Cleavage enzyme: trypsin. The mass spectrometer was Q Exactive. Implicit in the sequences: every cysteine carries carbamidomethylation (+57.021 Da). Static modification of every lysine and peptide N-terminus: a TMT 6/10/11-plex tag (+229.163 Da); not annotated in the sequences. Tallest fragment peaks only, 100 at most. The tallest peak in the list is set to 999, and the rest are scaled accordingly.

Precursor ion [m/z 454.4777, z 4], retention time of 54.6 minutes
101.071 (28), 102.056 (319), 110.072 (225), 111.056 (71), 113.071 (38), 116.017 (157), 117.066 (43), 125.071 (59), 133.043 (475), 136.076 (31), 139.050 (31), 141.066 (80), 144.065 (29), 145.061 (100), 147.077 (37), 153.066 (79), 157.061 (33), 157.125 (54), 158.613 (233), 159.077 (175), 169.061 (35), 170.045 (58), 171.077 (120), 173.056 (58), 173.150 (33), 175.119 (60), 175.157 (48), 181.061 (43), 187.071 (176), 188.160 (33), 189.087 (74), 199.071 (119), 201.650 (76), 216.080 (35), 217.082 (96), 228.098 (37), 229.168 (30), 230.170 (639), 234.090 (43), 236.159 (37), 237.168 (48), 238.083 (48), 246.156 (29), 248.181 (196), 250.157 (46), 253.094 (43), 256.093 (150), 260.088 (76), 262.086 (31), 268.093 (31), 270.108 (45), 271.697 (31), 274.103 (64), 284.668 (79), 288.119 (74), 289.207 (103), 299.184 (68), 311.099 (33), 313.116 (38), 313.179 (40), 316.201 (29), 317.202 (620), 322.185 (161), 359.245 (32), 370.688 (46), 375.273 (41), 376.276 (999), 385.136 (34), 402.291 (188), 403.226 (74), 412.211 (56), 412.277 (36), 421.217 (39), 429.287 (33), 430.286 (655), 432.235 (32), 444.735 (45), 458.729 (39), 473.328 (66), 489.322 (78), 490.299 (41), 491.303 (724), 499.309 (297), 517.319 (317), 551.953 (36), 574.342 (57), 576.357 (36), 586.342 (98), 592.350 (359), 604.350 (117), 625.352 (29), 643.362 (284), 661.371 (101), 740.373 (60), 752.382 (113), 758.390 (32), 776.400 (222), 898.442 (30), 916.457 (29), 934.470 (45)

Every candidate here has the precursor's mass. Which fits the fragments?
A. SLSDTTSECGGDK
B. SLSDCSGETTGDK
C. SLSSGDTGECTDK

C, i.e. SLSSGDTGECTDK. b and y ion matches: 6 for A, 6 for B and 12 for C.

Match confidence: very high
Peak annotations: E immonium = 102.056, internal-SG-CO = 117.066, C(cam) immonium = 133.043, internal-TG-H2O = 141.066, internal-SG = 145.061, internal-TG = 159.077, internal-GE-H2O = 169.061, internal-GD = 173.056, internal-GE = 187.071, internal-DT-CO = 189.087, internal-DT-H2O = 199.071, internal-DT = 217.082, cleaved tag = 230.170, internal-CT-CO = 234.090, y2++ = 246.156, internal-GDT-H2O = 256.093, internal-SGD = 260.088, internal-CT = 262.086, internal-TGE-H2O = 270.108, internal-GDT = 274.103, internal-TGE = 288.119, a1+ = 289.207, b1+ = 317.202, y1+ = 376.276, a2+ = 402.291, b2-H2O+ = 412.277, b2+ = 430.286, a3+ = 489.322, y2+ = 491.303, b3-H2O+ = 499.309, b3+ = 517.319, y3-H2O+ = 574.342, a4+ = 576.357, b4-H2O+ = 586.342, y3+ = 592.350, b4+ = 604.350, b5-H2O+ = 643.362, b5+ = 661.371, y4+ = 752.382, b6-H2O+ = 758.390, b6+ = 776.400, b8-H2O+ = 916.457, b8+ = 934.470